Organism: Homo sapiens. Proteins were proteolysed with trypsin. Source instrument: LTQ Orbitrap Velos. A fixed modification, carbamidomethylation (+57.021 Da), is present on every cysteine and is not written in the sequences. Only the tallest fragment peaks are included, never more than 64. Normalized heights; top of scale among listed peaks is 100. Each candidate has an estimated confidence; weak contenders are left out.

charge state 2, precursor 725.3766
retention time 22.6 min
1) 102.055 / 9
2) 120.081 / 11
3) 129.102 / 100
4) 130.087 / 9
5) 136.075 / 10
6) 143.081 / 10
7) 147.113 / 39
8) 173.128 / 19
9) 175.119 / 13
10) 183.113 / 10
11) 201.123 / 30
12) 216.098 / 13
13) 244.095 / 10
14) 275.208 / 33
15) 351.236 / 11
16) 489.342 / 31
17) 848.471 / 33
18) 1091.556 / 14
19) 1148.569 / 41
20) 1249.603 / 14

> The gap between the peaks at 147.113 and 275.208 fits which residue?
The distance between the peaks is 128.095, which fits the residue mass of lysine (K), 128.095.

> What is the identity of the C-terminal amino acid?
Residue: lysine (K).

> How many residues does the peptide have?
Number of residues: 14.

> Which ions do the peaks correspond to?
| m/z | ion |
|---|---|
| 129.102 | y1-H2O |
| 1148.569 | y11 |
| 147.113 | y1 |
| 275.208 | y2 |
| 848.471 | y7 |
| 489.342 | y4 |
| 201.123 | b2 |
| 173.128 | a2 |
| 1091.556 | y10 |
| 1249.603 | y12 |
| 216.098 | internal-TGG |
| 183.113 | b2-H2O |
| 244.095 | internal-GGE |
| 102.055 | imm E |
| 130.087 | y1-NH3 |

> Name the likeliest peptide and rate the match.
ISTGGGETEETLKK
Match confidence: very high, 99%
Could also be: -

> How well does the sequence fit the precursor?
The mass error is +1.9 ppm, as the calculated m/z is 725.3752.

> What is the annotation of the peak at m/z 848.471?
Ion: y7. m/z: 848.471. Corresponds to the last 7 residues (TEETLKK), charge 1+.

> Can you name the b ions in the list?
b2.

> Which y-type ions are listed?
y1, y2, y4, y7, y10, y11 and y12.